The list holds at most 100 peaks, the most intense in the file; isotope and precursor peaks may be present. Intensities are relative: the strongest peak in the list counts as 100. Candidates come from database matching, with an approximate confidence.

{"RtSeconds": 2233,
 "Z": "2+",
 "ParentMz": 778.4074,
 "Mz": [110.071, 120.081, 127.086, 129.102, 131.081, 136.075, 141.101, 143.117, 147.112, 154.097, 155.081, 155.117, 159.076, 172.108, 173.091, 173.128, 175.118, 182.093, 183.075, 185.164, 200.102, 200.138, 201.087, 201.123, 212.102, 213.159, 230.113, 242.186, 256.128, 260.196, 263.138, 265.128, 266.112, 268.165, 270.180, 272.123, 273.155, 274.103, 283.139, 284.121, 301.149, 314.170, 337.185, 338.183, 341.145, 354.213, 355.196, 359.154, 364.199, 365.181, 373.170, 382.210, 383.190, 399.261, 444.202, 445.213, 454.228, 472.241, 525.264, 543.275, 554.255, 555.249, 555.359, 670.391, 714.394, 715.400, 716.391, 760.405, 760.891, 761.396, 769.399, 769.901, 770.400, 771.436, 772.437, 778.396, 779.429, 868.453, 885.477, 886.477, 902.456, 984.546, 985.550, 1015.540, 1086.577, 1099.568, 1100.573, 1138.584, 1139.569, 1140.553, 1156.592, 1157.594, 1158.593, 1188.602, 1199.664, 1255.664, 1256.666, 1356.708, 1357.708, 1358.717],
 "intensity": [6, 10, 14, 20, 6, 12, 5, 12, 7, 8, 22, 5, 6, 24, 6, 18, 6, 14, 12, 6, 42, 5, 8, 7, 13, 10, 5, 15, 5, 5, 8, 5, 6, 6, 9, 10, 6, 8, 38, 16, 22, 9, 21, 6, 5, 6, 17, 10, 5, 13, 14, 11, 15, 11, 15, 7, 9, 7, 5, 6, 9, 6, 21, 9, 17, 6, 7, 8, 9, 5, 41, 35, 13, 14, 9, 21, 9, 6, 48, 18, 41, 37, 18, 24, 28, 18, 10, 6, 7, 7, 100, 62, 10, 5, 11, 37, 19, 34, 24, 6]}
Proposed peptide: QATVGDVNTDRPGLL, very strong
Modifications: none
Formula: C65H110N20O24
Matched intensity: 62%
Bonds covered: 10 of 14
Termini: one end was not made by the enzyme
Order not shown by the fragments: Q1-A2, P12-L15
Fragment ions:
mz,ion
127.086,int(PG-CO)
155.081,int(PG)
172.108,a2
173.091,int(AT)
173.128,int(TV-CO)
182.093,b2-H2O
183.075,b2-NH3
200.102,b2
201.123,int(TV)
268.165,int(PGL)
272.123,int(VGD)
273.155,a3
283.139,b3-H2O
284.121,b3-NH3
301.149,b3
373.170,int(TVGD)
382.210,b4-H2O
383.190,b4-NH3
399.261,y4
554.255,b6-H2O
555.359,y5
670.391,y6
769.399,parent-H2O++
769.901,parent-H2O++ M+1
770.400,parent-H2O++ M+2
771.436,y7
772.437,y7 M+1
868.453,y8-NH3
885.477,y8
886.477,y8 M+1
984.546,y9
985.550,y9 M+1
1099.568,y10
1100.573,y10 M+1
1138.584,y11-H2O
1139.569,y11-NH3
1156.592,y11
1157.594,y11 M+1
1158.593,y11 M+2
1255.664,y12
1256.666,y12 M+1
1356.708,y13
1357.708,y13 M+1
1358.717,y13 M+2

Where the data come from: Conditions of this sample: material: liver. Protein cleavage by trypsin. Ions fragmented via HCD.